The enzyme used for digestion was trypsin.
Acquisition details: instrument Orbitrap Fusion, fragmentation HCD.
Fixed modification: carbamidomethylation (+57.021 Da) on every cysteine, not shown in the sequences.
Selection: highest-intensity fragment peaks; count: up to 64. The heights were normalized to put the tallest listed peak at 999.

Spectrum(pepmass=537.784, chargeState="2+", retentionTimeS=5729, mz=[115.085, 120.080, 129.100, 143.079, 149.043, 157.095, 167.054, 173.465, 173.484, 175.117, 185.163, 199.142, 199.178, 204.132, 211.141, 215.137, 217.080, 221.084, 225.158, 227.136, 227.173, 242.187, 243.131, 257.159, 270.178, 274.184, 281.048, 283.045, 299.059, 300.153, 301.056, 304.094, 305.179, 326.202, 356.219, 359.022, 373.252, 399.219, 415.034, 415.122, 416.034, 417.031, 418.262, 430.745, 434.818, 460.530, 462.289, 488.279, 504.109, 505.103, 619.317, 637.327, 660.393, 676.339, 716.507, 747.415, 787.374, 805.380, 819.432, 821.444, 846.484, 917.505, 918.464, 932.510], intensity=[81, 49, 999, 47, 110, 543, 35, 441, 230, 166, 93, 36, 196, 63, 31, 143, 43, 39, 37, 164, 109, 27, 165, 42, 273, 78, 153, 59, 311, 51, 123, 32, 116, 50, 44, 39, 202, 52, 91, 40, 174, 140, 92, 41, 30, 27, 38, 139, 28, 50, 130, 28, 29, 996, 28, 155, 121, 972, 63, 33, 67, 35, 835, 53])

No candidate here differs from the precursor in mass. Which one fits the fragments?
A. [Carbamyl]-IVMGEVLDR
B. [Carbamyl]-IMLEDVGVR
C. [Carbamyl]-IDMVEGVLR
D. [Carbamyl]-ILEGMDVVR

D

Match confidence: very likely, 90%
Marked peaks:
m/z 129.100: a1
m/z 676.339: y6
m/z 805.380: y7
m/z 918.464: y8
m/z 157.095: b1
m/z 270.178: b2
m/z 373.252: y3
m/z 175.117: y1
m/z 243.131: internal LE
m/z 215.137: internal LE-CO
m/z 488.279: y4
m/z 619.317: y5
m/z 787.374: y7-H2O
m/z 274.184: y2
m/z 399.219: b3
m/z 300.153: internal LEG
m/z 257.159: y2-NH3
m/z 199.142: internal VV
m/z 304.094: internal GMD
m/z 242.187: a2